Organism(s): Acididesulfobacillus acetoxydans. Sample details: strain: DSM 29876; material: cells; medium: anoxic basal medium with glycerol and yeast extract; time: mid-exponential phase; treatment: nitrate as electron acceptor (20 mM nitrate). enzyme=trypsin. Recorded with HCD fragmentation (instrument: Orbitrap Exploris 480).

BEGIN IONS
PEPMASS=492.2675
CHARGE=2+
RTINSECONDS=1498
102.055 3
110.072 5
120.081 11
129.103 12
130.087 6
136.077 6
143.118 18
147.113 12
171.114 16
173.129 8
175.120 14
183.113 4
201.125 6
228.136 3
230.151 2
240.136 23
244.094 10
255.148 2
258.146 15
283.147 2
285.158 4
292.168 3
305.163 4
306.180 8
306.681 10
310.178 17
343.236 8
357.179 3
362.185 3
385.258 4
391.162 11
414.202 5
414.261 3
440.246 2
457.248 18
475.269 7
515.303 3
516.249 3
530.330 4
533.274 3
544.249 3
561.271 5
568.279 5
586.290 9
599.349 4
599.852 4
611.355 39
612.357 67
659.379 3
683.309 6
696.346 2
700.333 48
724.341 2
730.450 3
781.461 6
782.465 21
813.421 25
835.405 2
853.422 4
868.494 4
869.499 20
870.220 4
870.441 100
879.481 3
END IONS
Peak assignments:
  147.113 y1
  310.178 y2
  457.248 y3
  586.290 y4
  700.333 y5
  813.421 y6
  870.441 y7
  171.114 b2
  129.103 y1-H2O
  130.087 y1-NH3
  292.168 y2-H2O
  568.279 y4-H2O
  683.309 y5-NH3
  853.422 y7-NH3
  143.118 a2
  228.136 internal-IN
  244.094 internal-NE
  285.158 internal-GIN
  357.179 internal-INE
  391.162 internal-NEF
  414.202 internal-GINE
  102.055 imm E
  120.081 imm F
  136.077 imm Y
Peptide: LGINEFYK
Confidence: very high
Other contenders: -
PTMs: none
Calculated monoisotopic mass: 982.5124 Da
Error: +8.2 ppm
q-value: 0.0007
Order taken from the database: none
Further peaks fit a co-eluting peptide: LSGLPELPR, charge 2, m/z 491.29; its peaks: y1 175.120, b2 201.125, b3 258.146, y3 385.258, y5 611.355, y7 781.461, y8 868.494